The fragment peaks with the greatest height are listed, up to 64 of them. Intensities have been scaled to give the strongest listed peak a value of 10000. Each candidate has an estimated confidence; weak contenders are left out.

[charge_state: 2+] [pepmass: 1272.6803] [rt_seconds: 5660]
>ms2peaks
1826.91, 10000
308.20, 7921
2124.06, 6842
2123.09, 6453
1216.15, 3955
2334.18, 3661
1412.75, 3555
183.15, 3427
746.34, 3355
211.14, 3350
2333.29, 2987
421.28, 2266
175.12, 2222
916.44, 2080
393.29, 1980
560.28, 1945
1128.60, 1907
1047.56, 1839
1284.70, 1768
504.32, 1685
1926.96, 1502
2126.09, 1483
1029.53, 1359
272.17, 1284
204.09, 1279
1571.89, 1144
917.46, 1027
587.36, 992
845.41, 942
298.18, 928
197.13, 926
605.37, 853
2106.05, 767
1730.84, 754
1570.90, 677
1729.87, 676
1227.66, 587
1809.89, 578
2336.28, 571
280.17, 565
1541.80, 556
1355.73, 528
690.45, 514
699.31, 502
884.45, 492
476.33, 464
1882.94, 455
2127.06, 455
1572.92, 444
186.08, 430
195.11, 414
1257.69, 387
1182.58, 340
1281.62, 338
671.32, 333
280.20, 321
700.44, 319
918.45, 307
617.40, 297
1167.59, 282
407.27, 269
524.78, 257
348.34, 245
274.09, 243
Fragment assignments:
175.12,y1
183.15,a2
195.11,int(PP)
197.13,int(PV)
211.14,b2
280.20,a3
298.18,int(PVT)
308.20,b3
393.29,a4
421.28,b4
504.32,int(PPLPV)
560.28,y5
605.37,int(PPLPVT)
617.40,b6
700.44,b7-H2O
746.34,y7
845.41,y8
916.44,y9
1029.53,y10
1128.60,y11
1216.15,y25++
1227.66,y12
1284.70,y13
1355.73,y14
1412.75,y15
1541.80,y16
1729.87,y18
1809.89,y19-NH3
1826.91,y19
2106.05,y22-H2O
2124.06,y22
First choice: LPPLPVTPGMEGAGVVIAVGEGVNDR, 0.99
Elemental formula: C112H186N30O35S | Monoisotopic mass: 2543.3418 Da | Mass error: +1.7 ppm | Bond coverage: 19 of 25 | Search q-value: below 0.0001

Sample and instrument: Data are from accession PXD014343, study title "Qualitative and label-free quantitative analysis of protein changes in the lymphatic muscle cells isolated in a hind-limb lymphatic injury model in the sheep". The origin of the sample is Ovis aries. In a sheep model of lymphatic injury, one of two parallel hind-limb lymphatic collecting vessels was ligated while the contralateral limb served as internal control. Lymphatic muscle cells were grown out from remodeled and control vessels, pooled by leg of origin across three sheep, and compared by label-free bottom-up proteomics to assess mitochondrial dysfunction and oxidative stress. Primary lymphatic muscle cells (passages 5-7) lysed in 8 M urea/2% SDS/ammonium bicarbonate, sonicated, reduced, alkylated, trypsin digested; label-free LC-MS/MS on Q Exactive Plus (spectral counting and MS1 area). Sample conditions: material: primary lymphatic muscle cells (cultured); medium: DMEM high glucose with 10% fetal bovine serum; pooling: cells pooled from three sheep by leg of origin. Digest: trypsin.